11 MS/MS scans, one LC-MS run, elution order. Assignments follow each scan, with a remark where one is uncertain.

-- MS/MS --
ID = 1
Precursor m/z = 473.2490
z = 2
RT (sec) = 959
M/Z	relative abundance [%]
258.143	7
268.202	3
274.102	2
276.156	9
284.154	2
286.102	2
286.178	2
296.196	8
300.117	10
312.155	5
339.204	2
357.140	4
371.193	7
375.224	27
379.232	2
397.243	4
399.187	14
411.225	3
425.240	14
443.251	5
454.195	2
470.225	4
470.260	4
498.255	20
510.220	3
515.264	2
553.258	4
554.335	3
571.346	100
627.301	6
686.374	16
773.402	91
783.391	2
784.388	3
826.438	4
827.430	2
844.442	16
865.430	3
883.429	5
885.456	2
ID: TASDPVVEK
How sure: confident
Peak assignments:
y2-H2O: 258.14
int. ASD: 274.10
y2: 276.16
y5(2+): 286.18
int. PVV: 296.20
int. SDP: 300.12
int. DPV: 312.16
b4-H2O: 357.14
y3: 375.22
int. SDPV: 399.19
int. DPVV: 411.23
int. PVVE: 425.24
b5-H2O: 454.20
b6-H2O: 553.26
y5: 571.35
y6: 686.37
y7: 773.40
y8-H2O: 826.44
y8: 844.44

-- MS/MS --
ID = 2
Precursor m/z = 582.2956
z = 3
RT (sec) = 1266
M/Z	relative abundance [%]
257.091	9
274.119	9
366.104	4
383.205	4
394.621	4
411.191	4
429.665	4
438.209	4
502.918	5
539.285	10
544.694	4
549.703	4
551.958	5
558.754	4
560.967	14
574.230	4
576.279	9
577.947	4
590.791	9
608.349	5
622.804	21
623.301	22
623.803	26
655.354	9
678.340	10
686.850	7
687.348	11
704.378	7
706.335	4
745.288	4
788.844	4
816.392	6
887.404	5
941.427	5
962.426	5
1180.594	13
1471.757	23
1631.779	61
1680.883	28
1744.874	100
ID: LC[Carbamidomethyl]VKPPERPDTM[Oxidation]TGK
How sure: probable
Peak assignments:
b2: 274.12
int. PER: 383.21
y11(2+): 622.80
y11(2+)+i: 623.30
y11(2+)+2i: 623.80
y12-NH3(2+): 678.34
y12(2+): 686.85
y12(2+)+i: 687.35
y14(2+): 816.39
y11-CH4SO: 1180.59
y13: 1471.76
y14: 1631.78
precursor: 1744.87

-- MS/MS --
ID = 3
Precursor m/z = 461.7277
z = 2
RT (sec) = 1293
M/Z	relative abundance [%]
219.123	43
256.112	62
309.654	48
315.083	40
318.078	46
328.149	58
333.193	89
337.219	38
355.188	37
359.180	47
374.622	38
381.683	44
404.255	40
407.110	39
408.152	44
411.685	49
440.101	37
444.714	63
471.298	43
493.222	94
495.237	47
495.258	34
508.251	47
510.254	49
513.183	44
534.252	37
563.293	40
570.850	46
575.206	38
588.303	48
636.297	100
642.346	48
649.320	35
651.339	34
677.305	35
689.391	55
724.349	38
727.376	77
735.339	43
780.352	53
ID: AASTVC[Carbamidomethyl]WK
How sure: probable
Peak assignments:
y2: 333.19
y6-H2O(2+): 381.68
y3: 493.22

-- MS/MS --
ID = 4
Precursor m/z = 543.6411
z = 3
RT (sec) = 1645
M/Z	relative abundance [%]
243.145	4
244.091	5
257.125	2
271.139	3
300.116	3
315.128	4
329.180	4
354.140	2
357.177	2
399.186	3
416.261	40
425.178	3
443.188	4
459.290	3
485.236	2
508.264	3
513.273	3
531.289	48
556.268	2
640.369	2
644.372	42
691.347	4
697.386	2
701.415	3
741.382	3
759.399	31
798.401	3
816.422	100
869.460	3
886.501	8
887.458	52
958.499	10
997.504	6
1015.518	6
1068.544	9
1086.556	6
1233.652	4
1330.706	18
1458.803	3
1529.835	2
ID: VAKPSDVLKEGQMVK
How sure: probable
Peak assignments:
y6: 691.35
b7: 697.39
y11: 1233.65
y12: 1330.71
y13: 1458.80
y14: 1529.84
Likely interfering peptide: AGAAGDLDGLAR, charge 2, m/z 543.78; its peaks: b4 271.14, y4 416.26, b6 443.19, y5 531.29, y6 644.37, y7 759.40, y8 816.42, y9 887.46, y10 958.50, y11 1015.52

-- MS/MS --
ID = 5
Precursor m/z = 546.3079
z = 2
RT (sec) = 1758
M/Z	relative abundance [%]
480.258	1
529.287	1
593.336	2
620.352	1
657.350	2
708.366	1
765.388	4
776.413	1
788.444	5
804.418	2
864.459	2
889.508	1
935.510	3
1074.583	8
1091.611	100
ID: RFPAGQFIR
How sure: probable
Peak assignments:
b5: 529.29
y5: 620.35
b6: 657.35
y7: 788.44
b7: 804.42
y8: 935.51
precursor: 1091.61

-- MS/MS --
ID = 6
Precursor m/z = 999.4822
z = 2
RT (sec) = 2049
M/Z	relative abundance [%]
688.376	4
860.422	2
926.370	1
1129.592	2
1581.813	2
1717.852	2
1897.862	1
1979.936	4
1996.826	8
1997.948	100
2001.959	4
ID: MDGNHSGGLGLVGDIGGTNAR
How sure: possible
Peak assignments:
y7: 688.38
y9: 860.42
b10: 926.37
y12: 1129.59
precursor: 1997.95

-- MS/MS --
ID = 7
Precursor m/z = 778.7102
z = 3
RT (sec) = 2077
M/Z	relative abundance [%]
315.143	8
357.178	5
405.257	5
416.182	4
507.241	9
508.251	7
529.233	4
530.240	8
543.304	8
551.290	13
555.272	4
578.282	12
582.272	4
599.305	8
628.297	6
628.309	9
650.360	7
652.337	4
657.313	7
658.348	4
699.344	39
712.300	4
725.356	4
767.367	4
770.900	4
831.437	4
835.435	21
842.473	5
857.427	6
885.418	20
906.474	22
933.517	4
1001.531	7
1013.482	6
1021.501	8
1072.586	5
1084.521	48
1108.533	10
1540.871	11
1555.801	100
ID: RDEQVAWQAAASDAGGAVM[Oxidation]SGIK
How sure: confident
Peak assignments:
int. WQ: 315.14
int. EQV: 357.18
b8(2+): 507.24
b4: 529.23
y5: 551.29
b10(2+): 578.28
b5: 628.31
y6: 650.36
b12(2+): 657.31
b6: 699.34
y16(2+): 725.36
y9: 835.44
y10-CH4SO: 842.47
a7: 857.43
b7: 885.42
y10: 906.47
b8: 1013.48
y11: 1021.50
b9: 1084.52
y12: 1108.53

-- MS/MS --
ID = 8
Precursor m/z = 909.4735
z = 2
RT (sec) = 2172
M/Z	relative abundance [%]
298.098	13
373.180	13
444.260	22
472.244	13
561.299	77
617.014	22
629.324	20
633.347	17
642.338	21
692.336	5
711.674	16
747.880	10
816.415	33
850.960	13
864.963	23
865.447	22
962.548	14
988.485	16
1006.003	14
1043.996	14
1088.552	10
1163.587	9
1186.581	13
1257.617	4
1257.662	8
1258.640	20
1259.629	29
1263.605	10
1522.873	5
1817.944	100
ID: HC[Carbamidomethyl]PAPKPEAVVAPFGAVA
How sure: probable
Peak assignments:
b2: 298.10
y6: 561.30
b12(2+): 629.32
b17(2+): 864.96
b9: 988.49
b11: 1186.58
b12: 1257.66
precursor: 1817.94

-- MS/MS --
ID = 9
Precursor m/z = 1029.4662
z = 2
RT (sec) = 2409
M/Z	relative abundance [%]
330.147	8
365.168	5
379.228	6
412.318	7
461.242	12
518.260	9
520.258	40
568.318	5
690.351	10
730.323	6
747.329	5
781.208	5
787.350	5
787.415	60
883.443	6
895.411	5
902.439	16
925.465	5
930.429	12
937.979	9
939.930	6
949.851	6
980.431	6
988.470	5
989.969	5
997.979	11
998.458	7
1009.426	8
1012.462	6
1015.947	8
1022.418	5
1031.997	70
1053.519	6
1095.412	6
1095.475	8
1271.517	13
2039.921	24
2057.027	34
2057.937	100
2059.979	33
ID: VTM[Oxidation]IGNDFDFDPGIGVC[Carbamidomethyl]GK
How sure: probable
Peak assignments:
b3-H2O: 330.15
b4: 461.24
b5: 518.26
y5: 520.26
y7: 690.35
b7: 747.33
y8: 787.42
y9: 902.44
b9: 1009.43
b11: 1271.52
precursor: 2057.94

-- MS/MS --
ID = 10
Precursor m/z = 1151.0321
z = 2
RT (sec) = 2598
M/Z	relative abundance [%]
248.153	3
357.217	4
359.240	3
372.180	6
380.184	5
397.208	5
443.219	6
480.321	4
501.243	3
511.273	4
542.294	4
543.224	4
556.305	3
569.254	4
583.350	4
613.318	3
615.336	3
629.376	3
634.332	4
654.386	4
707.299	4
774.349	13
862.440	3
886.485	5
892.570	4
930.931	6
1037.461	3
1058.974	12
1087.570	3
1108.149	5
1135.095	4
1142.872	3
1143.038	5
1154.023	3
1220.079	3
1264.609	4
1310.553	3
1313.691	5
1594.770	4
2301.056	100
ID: IAEELGC[Carbamidomethyl]TYWESLDQM[Oxidation]LAR
How sure: probable
Peak assignments:
y3: 359.24
b4: 443.22
b5: 556.31
b6: 613.32
y5: 634.33
y7: 862.44
b9: 1037.46
y17(2+): 1058.97
y10: 1264.61
precursor: 2301.06

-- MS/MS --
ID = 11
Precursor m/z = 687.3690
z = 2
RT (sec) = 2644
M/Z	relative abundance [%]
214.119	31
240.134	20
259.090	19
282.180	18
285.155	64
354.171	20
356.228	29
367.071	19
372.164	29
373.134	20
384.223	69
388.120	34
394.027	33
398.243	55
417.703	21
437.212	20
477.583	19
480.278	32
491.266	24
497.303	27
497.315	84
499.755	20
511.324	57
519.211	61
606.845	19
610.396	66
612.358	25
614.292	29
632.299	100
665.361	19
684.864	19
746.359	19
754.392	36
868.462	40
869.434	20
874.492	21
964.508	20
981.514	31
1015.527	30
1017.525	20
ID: VNAVLIEEM[Oxidation]LIN
How sure: confident
Peak assignments:
b2: 214.12
b3: 285.16
a4: 356.23
b4: 384.22
b5-NH3: 480.28
b5: 497.30
int. IEEM[Oxidation]: 519.21
b6: 610.40
b8: 868.46
b9: 1015.53

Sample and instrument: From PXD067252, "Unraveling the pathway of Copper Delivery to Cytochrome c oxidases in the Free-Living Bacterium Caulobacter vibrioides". The sample under study is from Caulobacter vibrioides NA1000. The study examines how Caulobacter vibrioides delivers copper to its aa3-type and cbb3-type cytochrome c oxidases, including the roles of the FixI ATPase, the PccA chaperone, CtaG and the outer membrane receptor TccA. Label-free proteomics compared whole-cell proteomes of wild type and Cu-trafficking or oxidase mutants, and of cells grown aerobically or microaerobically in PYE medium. The sample: strain: NA1000; material: whole cells. For digestion, trypsin was used. Measurements were performed with timsTOF Pro as the instrument.